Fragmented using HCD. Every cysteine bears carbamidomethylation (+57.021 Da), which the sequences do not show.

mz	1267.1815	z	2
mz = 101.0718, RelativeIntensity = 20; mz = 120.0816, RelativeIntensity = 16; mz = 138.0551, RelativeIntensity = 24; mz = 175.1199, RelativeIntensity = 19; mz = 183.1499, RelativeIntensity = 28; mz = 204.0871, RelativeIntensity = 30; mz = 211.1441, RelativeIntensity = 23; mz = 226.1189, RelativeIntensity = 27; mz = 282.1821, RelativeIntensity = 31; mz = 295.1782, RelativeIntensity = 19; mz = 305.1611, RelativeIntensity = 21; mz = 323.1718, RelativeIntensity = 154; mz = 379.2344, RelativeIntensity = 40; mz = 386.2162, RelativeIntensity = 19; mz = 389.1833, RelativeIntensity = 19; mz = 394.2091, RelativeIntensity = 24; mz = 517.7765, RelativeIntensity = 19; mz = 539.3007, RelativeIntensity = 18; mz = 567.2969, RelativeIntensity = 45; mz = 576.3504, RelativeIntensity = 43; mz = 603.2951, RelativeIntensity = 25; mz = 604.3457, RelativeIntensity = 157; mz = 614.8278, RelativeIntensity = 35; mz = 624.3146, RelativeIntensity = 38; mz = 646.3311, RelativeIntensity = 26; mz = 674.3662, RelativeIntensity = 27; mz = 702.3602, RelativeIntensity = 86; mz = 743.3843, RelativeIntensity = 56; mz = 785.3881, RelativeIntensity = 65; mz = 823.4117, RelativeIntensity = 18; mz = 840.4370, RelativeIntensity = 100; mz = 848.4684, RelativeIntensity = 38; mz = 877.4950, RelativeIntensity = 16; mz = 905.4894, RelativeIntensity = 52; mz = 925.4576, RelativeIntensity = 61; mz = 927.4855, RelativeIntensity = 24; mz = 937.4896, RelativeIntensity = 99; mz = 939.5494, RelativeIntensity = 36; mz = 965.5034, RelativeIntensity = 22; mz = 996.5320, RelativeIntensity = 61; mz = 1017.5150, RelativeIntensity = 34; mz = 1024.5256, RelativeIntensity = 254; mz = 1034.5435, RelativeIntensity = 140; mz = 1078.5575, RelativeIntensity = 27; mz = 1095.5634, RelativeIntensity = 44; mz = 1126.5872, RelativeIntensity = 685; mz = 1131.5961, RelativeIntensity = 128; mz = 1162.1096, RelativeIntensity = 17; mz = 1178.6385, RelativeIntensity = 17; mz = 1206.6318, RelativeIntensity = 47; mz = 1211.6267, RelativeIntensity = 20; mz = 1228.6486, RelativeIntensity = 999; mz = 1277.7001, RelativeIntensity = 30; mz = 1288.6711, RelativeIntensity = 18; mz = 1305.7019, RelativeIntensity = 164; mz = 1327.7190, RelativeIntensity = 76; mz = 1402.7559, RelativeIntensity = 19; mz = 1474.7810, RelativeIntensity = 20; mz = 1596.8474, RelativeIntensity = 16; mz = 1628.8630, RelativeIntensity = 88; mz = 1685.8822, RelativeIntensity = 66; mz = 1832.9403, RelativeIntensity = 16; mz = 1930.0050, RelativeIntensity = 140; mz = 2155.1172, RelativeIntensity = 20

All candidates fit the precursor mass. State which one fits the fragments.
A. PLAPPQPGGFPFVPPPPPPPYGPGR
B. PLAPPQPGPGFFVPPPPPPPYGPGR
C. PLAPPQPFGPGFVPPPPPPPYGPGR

PLAPPQPFGPGFVPPPPPPPYGPGR, labeled C.

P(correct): 0.99
Annotation: {"101.0718": "imm. Q", "120.0816": "imm. F", "175.1199": "y1+", "183.1499": "a2+", "211.1441": "b2+", "226.1189": "int(PQ)", "282.1821": "b3+", "323.1718": "int(PPQ)", "379.2344": "b4+", "386.2162": "y4+", "394.2091": "int(APPQ)", "567.2969": "int(PPQPF)", "576.3504": "a6+", "603.2951": "int(PFGPGF)", "604.3457": "b6+", "614.8278": "y12++", "624.3146": "int(PPQPFG)", "646.3311": "y6+", "743.3843": "y7+", "823.4117": "y8-NH3+", "840.4370": "y8+", "848.4684": "b8+", "877.4950": "a9+", "905.4894": "b9+", "937.4896": "y9+", "965.5034": "y19++", "1017.5150": "y10-NH3+", "1034.5435": "y10+", "1126.5872": "y22++", "1131.5961": "y11+", "1162.1096": "y23++", "1178.6385": "a12+", "1206.6318": "b12+", "1211.6267": "y12-NH3+", "1228.6486": "y12+", "1277.7001": "a13+", "1288.6711": "b13-NH3+", "1305.7019": "b13+", "1327.7190": "y13+", "1402.7559": "b14+", "1474.7810": "y14+", "1596.8474": "b16+", "1628.8630": "y16+", "1685.8822": "y17+", "1832.9403": "y18+", "1930.0050": "y19+", "2155.1172": "y21+"}